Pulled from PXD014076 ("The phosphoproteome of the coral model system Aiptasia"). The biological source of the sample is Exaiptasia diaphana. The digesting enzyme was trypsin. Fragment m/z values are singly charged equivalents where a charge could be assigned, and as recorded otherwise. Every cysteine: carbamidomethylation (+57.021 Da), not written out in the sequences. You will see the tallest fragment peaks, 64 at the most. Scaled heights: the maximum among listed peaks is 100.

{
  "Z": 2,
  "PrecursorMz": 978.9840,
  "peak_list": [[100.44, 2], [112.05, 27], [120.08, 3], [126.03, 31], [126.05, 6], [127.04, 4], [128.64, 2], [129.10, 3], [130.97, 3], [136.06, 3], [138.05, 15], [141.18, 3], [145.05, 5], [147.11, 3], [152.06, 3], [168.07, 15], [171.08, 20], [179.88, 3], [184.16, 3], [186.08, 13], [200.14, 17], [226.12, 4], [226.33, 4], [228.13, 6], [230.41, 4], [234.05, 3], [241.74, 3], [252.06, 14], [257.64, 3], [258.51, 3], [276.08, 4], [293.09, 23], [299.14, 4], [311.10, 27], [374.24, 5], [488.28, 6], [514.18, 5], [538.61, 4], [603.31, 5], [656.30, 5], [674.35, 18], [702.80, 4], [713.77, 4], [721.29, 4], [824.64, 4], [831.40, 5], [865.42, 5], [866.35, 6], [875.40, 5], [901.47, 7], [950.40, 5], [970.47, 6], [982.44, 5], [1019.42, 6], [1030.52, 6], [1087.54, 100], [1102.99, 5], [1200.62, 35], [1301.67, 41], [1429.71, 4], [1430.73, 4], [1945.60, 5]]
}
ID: NLN(deam)GQQTLGENIADNGGIK [80%]; alternatively NLNGQQ(deam)TLGENIADNGGIK [10%]; alternatively NLNGQ(deam)QTLGENIADNGGIK [10%]
Peak labels for the first candidate: [(147.11, "y(1)"), (374.24, "y(4)"), (488.28, "y(5)"), (603.31, "y(6)"), (674.35, "y(7)"), (901.47, "y(9)"), (1030.52, "y(10)"), (1087.54, "y(11)"), (1200.62, "y(12)"), (1301.67, "y(13)"), (865.42, "y(17)²⁺"), (228.13, "b(2)"), (656.30, "b(6)"), (129.10, "y(1)-H2O"), (200.14, "a(2)"), (970.47, "prec-NH3²⁺")]